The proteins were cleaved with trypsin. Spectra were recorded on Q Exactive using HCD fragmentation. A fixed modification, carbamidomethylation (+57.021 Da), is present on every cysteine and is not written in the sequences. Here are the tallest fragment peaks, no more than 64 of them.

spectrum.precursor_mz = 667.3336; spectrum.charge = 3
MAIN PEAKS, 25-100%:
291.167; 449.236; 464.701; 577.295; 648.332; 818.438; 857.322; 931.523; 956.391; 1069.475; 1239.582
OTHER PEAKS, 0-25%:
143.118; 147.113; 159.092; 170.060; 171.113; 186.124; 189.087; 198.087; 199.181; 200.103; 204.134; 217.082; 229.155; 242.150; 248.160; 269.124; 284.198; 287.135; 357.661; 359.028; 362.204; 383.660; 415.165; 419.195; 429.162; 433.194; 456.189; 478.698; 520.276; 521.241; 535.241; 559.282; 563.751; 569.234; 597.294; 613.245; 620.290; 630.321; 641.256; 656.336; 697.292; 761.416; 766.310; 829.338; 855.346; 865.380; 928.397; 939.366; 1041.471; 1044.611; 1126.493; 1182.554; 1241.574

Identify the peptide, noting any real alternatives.
TDQSHQCVIIGIAGASASGK
ID confidence: secure, 99%
Lower-ranked matches: none

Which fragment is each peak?
143.118 (internal IG-CO) | 147.113 (y1) | 171.113 (internal IG) | 186.124 (y2-H2O) | 189.087 (a2) | 200.103 (internal AGA) | 204.134 (y2) | 217.082 (b2) | 242.150 (internal GIA) | 284.198 (internal IIG) | 287.135 (internal AGAS) | 291.167 (y3) | 362.204 (y4) | 429.162 (b7^2) | 449.236 (y5) | 478.698 (b8^2) | 520.276 (y6) | 535.241 (b9^2) | 559.282 (y7-H2O) | 569.234 (b5) | 577.295 (y7) | 620.290 (b11^2) | 630.321 (y8-H2O) | 648.332 (y8) | 697.292 (b6) | 761.416 (y9) | 818.438 (y10) | 857.322 (b7) | 928.397 (a8) | 931.523 (y11) | 939.366 (b8-NH3) | 956.391 (b8) | 1044.611 (y12) | 1069.475 (b9) | 1182.554 (b10) | 1239.582 (b11)

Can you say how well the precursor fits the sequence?
With a calculated m/z of 667.3337, the error comes to -0.2 ppm.